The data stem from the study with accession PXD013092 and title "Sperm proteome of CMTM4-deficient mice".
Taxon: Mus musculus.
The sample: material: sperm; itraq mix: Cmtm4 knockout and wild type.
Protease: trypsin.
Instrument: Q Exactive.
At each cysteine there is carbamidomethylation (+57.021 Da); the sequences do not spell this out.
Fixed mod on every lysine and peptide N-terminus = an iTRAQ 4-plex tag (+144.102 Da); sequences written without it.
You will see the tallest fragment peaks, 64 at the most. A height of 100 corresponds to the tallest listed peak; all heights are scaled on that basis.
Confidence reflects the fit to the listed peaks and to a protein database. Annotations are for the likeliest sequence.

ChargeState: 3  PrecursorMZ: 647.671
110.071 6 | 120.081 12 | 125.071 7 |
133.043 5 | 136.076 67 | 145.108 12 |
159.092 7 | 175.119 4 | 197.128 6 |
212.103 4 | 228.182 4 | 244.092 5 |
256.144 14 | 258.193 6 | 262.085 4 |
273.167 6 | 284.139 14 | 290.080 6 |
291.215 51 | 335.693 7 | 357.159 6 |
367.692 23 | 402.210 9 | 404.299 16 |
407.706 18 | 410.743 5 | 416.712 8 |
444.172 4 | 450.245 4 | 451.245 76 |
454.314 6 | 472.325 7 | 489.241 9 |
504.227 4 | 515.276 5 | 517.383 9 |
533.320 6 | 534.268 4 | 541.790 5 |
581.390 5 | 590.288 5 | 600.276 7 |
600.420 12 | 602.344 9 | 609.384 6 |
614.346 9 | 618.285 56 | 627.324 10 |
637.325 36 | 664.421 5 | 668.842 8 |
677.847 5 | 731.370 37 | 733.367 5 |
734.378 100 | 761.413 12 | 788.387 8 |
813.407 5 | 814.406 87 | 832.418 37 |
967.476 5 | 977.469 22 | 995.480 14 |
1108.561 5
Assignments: [(291.215, "y1+ +K"), (451.245, "y2+ +C"), (637.325, "y3+ +W"), (734.378, "y4+ +P"), (367.692, "y4++"), (273.167, "b1+ +Q"), (402.210, "b2+ +E"), (489.241, "b3+ +S"), (618.285, "b4+ +E"), (731.370, "b5+ +I"), (832.418, "b6+ +T"), (995.480, "b7+ +Y"), (1108.561, "b8+ +L"), (600.276, "b4-H2O+"), (814.406, "b6-H2O+"), (977.469, "b7-H2O+"), (590.288, "a4+"), (197.128, "int(VP)"), (256.144, "int(PW-CO)"), (284.139, "int(PW)"), (444.172, "int(PWC)"), (133.043, "imm C(cam)"), (136.076, "imm Y"), (159.092, "imm W"), (145.108, "whole tag")]
Matches:
  QESEITYLVPWCK [99%]
Modifications: only the fixed ones | Chemical formula: C83[13C]6H137N19[15N]2O25S | Explained intensity: 72% | Cleavages seen: 12 of 12 | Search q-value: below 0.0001 | Protein: Nipsnap homolog 3A (Nipsnap3a, B1AWZ3) | Taxon: Mus musculus | Measured neutral mass: 1939.991 Da | Order not shown by the fragments: none